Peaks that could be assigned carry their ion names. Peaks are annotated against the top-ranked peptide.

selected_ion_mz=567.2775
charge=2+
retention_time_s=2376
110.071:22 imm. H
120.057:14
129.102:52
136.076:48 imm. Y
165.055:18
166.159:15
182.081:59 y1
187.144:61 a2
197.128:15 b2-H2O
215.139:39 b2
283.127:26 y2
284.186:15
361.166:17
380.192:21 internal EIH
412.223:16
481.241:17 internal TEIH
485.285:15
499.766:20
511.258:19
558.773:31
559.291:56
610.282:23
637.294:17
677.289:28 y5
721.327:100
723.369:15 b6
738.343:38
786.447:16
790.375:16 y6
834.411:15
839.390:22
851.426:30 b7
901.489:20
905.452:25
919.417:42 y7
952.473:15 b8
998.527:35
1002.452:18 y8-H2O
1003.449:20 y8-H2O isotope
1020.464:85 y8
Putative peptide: ITEIHEQTY (99%)
Mods: none
Monoisotopic mass: 1132.5401 Da
Error: +0.3 ppm
Share of listed intensity explained: 49%
Bonds covered: 7 of 8
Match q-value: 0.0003
Residues the ladder does not order: H5-E6

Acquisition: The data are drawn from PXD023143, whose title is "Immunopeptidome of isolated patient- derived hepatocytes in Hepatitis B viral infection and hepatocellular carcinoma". The biological source of the sample is Homo sapiens. Conditions of this sample: extract: HLA-I bound peptides (immunoprecipitation). Enzyme: none (no digestion step). The fragmentation method was HCD, and the measurements were made on Orbitrap Fusion Lumos.